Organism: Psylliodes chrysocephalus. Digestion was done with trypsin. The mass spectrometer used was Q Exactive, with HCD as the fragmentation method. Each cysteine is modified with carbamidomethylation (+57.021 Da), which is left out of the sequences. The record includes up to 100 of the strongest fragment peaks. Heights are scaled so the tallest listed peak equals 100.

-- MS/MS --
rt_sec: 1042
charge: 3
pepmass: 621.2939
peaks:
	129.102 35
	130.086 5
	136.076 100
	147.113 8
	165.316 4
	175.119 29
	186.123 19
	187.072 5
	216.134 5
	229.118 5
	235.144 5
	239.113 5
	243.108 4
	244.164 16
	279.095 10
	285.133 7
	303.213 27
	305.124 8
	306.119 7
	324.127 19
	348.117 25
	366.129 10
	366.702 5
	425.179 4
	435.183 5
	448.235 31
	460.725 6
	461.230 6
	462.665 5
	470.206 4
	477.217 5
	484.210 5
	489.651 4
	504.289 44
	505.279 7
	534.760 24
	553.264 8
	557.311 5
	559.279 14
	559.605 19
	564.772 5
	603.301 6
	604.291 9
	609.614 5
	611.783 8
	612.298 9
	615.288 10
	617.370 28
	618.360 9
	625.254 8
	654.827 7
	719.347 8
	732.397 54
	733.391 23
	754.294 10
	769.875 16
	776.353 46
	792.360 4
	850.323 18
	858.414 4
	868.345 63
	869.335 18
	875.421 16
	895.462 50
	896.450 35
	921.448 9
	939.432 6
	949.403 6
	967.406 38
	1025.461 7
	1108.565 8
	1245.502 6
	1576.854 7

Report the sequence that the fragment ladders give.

Precursor (3+) at m/z 621.2939: neutral mass 1860.860 Da.

y ladder (C-terminus first), start = water + proton (19.018):
y1 175.119: +156.101 = R
y2 303.213: +128.094 = K
y4 504.289: +201.076 = a gap that fits N + S (order open)
y5 617.370: +113.081 = L/I
y6 732.397: +115.027 = D
y7 895.462: +163.065 = Y
y? 1108.565: +213.103 = a gap that fits G + R, or N + V (order open)
Intact peptide (MH+) less the final y ion: 753.30 = an unresolved gap

b ions in order from the N-terminus, measured from a proton (1.007):
b? 187.072: +186.065 = a gap that fits W, or A + D, or E + G (order open)
b? 324.127: +137.055 = H
b? 425.179: +101.052 = T
b? 625.254: +200.075 = a gap that fits A + E (order open)
b? 754.294: +129.040 = E
b? 868.345: +114.051 = possibly N, or G + G
b? 967.406: +99.061 = V
b? 1245.502: +278.096 = a gap that fits D + Y, or F + M (order open)

From these steps alone: [186.065 Da]HT[200.075 Da]E[114.051 Da]VYDL[201.076 Da]KR. I and L are not distinguished.

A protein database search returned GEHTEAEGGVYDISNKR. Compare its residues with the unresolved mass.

The gap of 186.065 is GE, calculated 186.064.
The gap of 200.075 is EA, calculated 200.080.
The gap of 114.051 is GG, calculated 114.043.
The gap of 201.076 is SN, calculated 201.075.
Total: 1860.860 Da calculated, 1860.860 Da from the precursor.

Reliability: 0.99
Assignments:
136.076  immonium Y
175.119  y1
187.072  b2
229.118  int DI
239.113  int HT
279.095  int YD
303.213  y2
306.119  b3-H2O
324.127  b3
366.702  y6^2+
425.179  b4
435.183  int GVYD
448.235  y7^2+
484.210  b10^2+
504.289  y4
615.288  precursor-H2O^3+
617.370  y5
625.254  b6
654.827  y12^2+
719.347  y13^2+
732.397  y6
754.294  b7
769.875  y14^2+
850.323  b9-H2O
868.345  b9
895.462  y7
949.403  b10-H2O
967.406  b10
1108.565  y10
1245.502  b12